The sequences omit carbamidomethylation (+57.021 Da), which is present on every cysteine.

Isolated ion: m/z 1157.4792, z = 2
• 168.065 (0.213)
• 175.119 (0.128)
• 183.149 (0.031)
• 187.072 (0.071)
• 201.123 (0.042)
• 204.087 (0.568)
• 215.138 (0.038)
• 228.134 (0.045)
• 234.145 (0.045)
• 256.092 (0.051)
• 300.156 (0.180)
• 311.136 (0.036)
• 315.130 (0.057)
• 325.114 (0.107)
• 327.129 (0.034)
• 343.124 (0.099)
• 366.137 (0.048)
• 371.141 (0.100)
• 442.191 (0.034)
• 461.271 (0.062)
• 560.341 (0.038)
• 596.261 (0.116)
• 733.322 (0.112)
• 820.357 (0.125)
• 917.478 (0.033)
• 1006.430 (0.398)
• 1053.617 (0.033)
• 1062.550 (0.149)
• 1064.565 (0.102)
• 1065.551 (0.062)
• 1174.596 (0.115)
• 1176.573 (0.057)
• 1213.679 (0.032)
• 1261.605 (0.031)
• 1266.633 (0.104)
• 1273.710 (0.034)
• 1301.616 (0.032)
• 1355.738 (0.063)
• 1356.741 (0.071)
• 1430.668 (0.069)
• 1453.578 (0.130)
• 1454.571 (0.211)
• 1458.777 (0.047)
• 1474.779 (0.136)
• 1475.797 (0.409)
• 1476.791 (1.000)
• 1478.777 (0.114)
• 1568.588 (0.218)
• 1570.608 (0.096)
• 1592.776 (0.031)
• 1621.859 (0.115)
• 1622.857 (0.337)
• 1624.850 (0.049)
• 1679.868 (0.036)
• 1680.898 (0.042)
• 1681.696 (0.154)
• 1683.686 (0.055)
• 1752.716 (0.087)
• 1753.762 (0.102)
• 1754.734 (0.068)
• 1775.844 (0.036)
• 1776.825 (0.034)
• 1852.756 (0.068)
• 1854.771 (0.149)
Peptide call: DGTSVTAIDSNMDWSHNFCR at M+1 [tentative, 40%]
Annotated peaks: {"175.119": "y1", "596.261": "y4", "733.322": "y5", "820.357": "y6", "1006.430": "y7", "1453.578": "y11", "1568.588": "y12", "1681.696": "y13", "1752.716": "y14", "256.092": "b3-H2O", "343.124": "b4-H2O", "442.191": "b5-H2O", "300.156": "internal AID", "1454.571": "y11 isotope"}

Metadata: The sample analysed here came from Schistosoma mansoni. Recorded for this sample: material: male posterior third (back end); time: adult, 45 days after mouse infection; sex: male. The protease here was trypsin.